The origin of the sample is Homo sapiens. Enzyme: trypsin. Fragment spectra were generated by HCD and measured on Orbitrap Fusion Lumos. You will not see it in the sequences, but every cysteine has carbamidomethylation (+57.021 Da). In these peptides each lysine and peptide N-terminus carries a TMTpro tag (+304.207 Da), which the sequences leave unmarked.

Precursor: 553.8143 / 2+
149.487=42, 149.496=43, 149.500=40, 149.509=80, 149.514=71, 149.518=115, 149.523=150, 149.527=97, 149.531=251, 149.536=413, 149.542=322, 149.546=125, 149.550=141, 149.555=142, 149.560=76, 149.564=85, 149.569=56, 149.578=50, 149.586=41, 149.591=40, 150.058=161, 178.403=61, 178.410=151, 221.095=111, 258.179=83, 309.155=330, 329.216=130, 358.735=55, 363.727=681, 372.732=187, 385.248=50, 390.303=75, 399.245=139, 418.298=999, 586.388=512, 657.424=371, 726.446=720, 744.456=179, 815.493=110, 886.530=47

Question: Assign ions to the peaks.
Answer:
| m/z | ion |
|---|---|
| 150.058 | y1 |
| 221.095 | y2 |
| 390.303 | a1 |
| 418.298 | b1 |
| 586.388 | b3 |
| 657.424 | b4 |
| 726.446 | b5-H2O |
| 744.456 | b5 |
| 815.493 | b6 |
| 886.530 | b7 |

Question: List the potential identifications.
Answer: IPAASAAAM (0.99)

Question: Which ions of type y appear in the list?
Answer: y1 and y2.

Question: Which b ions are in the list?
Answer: b1, b3, b4, b5, b6 and b7.

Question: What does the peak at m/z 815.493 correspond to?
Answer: The peak at m/z 815.493 is assigned to b6, which represents the first 6 residues (IPAASA), charge 1+.

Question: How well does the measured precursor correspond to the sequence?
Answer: m/z (calc) = 553.8136; error = +1.3 ppm.